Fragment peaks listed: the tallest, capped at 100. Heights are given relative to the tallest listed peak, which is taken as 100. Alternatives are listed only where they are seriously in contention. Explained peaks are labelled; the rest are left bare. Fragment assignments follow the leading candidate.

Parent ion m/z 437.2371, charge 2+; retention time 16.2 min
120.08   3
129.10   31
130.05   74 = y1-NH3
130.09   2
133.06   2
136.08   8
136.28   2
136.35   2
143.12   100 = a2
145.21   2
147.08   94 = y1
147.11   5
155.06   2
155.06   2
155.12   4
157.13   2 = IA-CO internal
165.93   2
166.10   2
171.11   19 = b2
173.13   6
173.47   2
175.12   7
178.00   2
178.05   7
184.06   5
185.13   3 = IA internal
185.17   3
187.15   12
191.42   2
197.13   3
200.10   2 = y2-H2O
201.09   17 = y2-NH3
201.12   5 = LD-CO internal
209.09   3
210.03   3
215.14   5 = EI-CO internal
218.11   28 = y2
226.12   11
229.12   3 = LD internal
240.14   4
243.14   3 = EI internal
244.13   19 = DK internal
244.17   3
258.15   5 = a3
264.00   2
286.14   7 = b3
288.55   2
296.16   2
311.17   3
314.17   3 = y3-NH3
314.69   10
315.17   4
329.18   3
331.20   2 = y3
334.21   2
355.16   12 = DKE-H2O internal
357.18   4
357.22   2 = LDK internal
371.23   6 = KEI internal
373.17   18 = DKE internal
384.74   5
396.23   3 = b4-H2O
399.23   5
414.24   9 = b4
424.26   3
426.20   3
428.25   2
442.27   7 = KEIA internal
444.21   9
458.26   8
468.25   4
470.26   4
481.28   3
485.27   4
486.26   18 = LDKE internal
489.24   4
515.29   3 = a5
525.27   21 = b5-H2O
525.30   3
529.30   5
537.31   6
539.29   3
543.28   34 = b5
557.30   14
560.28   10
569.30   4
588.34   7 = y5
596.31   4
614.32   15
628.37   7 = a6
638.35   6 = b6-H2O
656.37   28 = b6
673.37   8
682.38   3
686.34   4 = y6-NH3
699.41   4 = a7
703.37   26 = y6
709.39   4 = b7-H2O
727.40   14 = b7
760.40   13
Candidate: GLDKEIAQ
Reliability: firm
Runners-up: none found
Calculated mass: 872.4603 Da | Error: -0.8 ppm | Bond coverage: 6 of 7 | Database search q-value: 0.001 | Protein's organism: Kuenenia stuttgartiensis | Neutral mass: 872.460 Da | Cleavage: one end was not made by the enzyme

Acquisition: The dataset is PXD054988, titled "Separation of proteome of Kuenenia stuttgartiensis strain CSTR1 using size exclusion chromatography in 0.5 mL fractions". Taxon: Candidatus Kuenenia stuttgartensis. Sample details: run type: fraction series; strain: CSTR1; material: cell extract; extract: size exclusion fraction F3 (0.5 mL); fraction: F3. For digestion, trypsin was used. Spectra were recorded on Orbitrap Fusion using HCD fragmentation.